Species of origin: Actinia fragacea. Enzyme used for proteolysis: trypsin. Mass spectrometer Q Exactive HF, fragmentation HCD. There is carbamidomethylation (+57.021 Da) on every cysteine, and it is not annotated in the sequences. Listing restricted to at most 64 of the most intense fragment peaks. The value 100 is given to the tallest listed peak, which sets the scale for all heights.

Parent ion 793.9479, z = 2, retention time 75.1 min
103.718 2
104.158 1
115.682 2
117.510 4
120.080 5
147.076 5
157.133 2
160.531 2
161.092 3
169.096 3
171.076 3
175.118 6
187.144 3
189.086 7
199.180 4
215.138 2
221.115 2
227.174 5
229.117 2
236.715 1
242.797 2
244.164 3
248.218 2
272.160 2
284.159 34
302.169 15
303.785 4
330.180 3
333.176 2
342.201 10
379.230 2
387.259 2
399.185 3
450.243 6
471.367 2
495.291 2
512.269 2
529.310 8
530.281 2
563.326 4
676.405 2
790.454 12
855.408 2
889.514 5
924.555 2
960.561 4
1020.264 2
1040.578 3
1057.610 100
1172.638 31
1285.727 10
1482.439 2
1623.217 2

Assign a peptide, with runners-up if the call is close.
STLLDPAVNLLFQR (99%)

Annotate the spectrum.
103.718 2 n/a
104.158 1 n/a
115.682 2 n/a
117.510 4 n/a
120.080 5 imm(F)
147.076 5 n/a
157.133 2 n/a
160.531 2 n/a
161.092 3 a2
169.096 3 int PA
171.076 3 b2-H2O
175.118 6 y1
187.144 3 int TL-CO
189.086 7 b2
199.180 4 int LL-CO
215.138 2 int TL
221.115 2 n/a
227.174 5 int LL
229.117 2 int LD
236.715 1 n/a
242.797 2 n/a
244.164 3 n/a
248.218 2 n/a
272.160 2 n/a
284.159 34 b3-H2O
302.169 15 b3
303.785 4 n/a
330.180 3 n/a
333.176 2 n/a
342.201 10 int LLD
379.230 2 n/a
387.259 2 n/a
399.185 3 n/a
450.243 6 y3
471.367 2 n/a
495.291 2 int PAVNL
512.269 2 b5-H2O
529.310 8 y9++
530.281 2 b5
563.326 4 y4
676.405 2 y5
790.454 12 y6
855.408 2 n/a
889.514 5 y7
924.555 2 n/a
960.561 4 y8
1020.264 2 n/a
1040.578 3 y9-NH3
1057.610 100 y9
1172.638 31 y10
1285.727 10 y11
1482.439 2 n/a
1623.217 2 n/a